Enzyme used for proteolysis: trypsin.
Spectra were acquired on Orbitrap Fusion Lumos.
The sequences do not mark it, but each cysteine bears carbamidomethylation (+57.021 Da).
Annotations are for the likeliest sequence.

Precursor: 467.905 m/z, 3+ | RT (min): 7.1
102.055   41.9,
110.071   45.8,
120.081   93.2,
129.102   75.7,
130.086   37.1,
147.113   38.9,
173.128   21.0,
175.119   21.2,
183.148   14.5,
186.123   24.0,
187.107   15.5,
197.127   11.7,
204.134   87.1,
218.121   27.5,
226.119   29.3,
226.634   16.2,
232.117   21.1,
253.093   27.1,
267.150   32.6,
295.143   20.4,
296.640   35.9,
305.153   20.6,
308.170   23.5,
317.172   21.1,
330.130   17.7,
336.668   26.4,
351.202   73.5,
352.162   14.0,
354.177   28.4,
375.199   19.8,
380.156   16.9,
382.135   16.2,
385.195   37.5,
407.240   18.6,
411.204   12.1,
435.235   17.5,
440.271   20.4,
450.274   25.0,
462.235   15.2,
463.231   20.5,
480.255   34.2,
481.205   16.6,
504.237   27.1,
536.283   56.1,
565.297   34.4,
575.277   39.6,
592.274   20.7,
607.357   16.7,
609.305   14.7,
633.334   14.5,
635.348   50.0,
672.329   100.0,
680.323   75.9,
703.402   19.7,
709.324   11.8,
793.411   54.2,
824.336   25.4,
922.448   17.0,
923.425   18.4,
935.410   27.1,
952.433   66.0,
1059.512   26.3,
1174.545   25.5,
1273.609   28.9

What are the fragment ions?
147.113: y1 +K
204.134: y2 +G
351.202: y3 +F
450.274: y4 +V
565.297: y5 +D
680.323: y6 +D
793.411: y7 +L
922.448: y8 +E
1059.512: y9 +H
1174.545: y10 +D
1273.609: y11 +V
480.255: b4
609.305: b5 +E
305.153: b5^2+
952.433: b8 +LDD
129.102: y1-H2O
130.086: y1-NH3
186.123: y2-H2O
187.107: y2-NH3
463.231: b4-NH3
232.117: b4-NH3^2+
592.274: b5-NH3
296.640: b5-NH3^2+
935.410: b8-NH3
462.235: p-NH3^3+
253.093: DH internal
330.130: DDV internal
352.162: VDH internal
382.135: DHE internal
481.205: VDHE internal
102.055: immonium E
110.071: immonium H
120.081: immonium F

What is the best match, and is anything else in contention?
KVDHELDDVFGK
Confidence: almost certain, 99%

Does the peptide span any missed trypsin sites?
Yes: after K1 (1 in all).

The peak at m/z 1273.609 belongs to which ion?
The ion at m/z 1273.609 is y11, corresponding to the last 11 residues (VDHELDDVFGK), charge 1+.

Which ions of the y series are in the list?
y1, y2, y3, y4, y5, y6, y7, y8, y9, y10 and y11.

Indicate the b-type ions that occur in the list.
b4, b5 and b8.